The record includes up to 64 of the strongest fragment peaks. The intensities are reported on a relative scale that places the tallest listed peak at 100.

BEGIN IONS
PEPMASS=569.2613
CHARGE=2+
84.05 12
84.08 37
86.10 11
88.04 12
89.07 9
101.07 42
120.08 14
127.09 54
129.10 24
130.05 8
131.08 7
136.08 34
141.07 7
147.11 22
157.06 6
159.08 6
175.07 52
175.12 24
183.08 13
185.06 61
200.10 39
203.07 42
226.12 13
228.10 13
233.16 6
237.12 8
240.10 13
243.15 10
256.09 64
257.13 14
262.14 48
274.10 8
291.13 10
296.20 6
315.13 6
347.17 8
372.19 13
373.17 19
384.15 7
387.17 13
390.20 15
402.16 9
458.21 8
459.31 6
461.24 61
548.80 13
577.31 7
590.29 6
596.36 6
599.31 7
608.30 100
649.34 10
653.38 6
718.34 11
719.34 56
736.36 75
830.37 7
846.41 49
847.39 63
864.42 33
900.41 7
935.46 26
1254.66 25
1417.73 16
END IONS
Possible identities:
1. DSAQQFAQDK, 99%
Matched intensity: 73%
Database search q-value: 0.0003
Observed mass: 1136.508 Da
Residues the ladder does not order: D1-S2
Identified fragments:
147.11 y1
262.14 y2
390.20 y3
461.24 y4
608.30 y5
736.36 y6
864.42 y7
935.46 y8
203.07 b2
274.10 b3
402.16 b4
129.10 y1-18
372.19 y3-18
373.17 y3-17
590.29 y5-18
719.34 y6-17
846.41 y7-18
847.39 y7-17
185.06 b2-18
256.09 b3-18
384.15 b4-18
88.04 a1
175.07 a2
131.08 internal-SA-28
141.07 internal-SA-18
159.08 internal-SA
200.10 internal-AQ
257.13 internal-QQ
315.13 internal-AQD
347.17 internal-QFA
84.05 Q-17 immonium
84.08 K-17 immonium
101.07 Q immonium
120.08 F immonium

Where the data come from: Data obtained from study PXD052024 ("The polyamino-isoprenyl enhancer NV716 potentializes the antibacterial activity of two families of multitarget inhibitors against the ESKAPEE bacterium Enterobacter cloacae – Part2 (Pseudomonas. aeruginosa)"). Sample source (organism): Pseudomonas aeruginosa BWHPSA046. Experimental condition: strain: PAO1; material: total cell lysate; extract: streptavidin enrichment of desthiobiotin-clicked proteins. Digested with trypsin. Note that the instrument was Q Exactive Plus. Fragments with a clear isotope pattern were recalculated as singly charged ions.